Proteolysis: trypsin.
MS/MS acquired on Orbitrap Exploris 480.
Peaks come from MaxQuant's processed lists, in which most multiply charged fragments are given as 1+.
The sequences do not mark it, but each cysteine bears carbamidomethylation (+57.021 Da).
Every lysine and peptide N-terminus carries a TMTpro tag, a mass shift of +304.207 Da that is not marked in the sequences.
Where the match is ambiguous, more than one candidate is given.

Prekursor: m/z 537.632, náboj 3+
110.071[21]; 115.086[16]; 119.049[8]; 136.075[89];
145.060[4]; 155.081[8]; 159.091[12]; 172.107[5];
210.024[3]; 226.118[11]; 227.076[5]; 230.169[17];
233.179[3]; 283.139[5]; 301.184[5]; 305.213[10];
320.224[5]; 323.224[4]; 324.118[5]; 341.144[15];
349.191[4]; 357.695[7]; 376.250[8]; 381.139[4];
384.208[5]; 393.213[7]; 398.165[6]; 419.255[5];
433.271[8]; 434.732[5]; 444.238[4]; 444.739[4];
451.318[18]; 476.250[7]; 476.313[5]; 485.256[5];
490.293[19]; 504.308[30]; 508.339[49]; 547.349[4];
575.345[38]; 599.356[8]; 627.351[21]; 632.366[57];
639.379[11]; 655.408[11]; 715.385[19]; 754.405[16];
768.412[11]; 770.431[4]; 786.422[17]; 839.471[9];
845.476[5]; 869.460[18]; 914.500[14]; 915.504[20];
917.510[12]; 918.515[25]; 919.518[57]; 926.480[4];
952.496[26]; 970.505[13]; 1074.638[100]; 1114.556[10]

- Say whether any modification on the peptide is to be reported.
  The answer is no.

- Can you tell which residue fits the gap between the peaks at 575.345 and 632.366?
  Between the peaks lies a gap of 57.021, matching glycine (G), for which the residue mass is 57.021.

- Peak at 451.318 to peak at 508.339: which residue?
  Delta = 57.021; match: glycine (G) (residue mass 57.021).

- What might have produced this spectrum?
  AGAAGPQDMGK (prob. 99%)

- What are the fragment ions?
  451.32 [y1], 508.34 [y2], 639.38 [y3], 754.41 [y4], 376.25 [b1], 433.27 [b2], 504.31 [b3], 575.35 [b4], 632.37 [b5], 839.47 [b7-H2O], 476.31 [a3], 547.35 [a4], 226.12 [internal AGP], 283.14 [internal GPQ], 341.14 [internal PQD], 398.17 [internal GPQD], 305.21 [whole tag]

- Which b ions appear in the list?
  b1, b2, b3, b4 and b5.

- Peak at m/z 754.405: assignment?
  The m/z 754.405 peak is y4, meaning the last 4 residues (DMGK), charge 1+.